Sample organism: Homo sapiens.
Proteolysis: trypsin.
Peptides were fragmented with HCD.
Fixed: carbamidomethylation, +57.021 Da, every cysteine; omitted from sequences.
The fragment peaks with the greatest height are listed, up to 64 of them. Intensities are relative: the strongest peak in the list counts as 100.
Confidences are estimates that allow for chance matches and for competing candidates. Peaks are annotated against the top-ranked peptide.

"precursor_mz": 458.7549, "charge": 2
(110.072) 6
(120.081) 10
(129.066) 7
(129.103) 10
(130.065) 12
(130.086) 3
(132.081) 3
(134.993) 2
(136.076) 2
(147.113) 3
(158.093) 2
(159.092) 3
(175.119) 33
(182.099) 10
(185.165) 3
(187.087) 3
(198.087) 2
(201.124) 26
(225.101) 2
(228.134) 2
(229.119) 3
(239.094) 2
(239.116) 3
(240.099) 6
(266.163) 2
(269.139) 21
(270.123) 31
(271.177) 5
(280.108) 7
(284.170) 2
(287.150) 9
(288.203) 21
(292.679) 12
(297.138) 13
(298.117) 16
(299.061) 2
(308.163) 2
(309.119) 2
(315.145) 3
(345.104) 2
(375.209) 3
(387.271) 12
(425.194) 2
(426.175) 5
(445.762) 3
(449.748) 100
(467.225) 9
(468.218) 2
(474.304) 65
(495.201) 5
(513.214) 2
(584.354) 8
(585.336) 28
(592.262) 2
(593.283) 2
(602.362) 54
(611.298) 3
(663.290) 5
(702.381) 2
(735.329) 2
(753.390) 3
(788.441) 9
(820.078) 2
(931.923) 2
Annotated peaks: 175.119 = y1 | 288.203 = y2 | 387.271 = y3 | 474.304 = y4 | 602.362 = y5 | 788.441 = y6 | 315.145 = b2 | 158.093 = y1-NH3 | 271.177 = y2-NH3 | 584.354 = y5-H2O | 585.336 = y5-NH3 | 292.679 = y5-H2O++ | 297.138 = b2-H2O | 298.117 = b2-NH3 | 425.194 = b3-H2O | 426.175 = b3-NH3 | 513.214 = b4-NH3 | 611.298 = b5-H2O | 287.150 = a2 | 449.748 = precursor-H2O++ | 159.092 = imm. W
Candidate sequences:
* QWQSVIR, near certain, 99%
Mods: none | Bond coverage: 6 of 6 | Protein match: WD repeat-containing protein 19 (WDR19, Q8NEZ3) | Position in protein: 923-929 | Neutral mass: 915.495 Da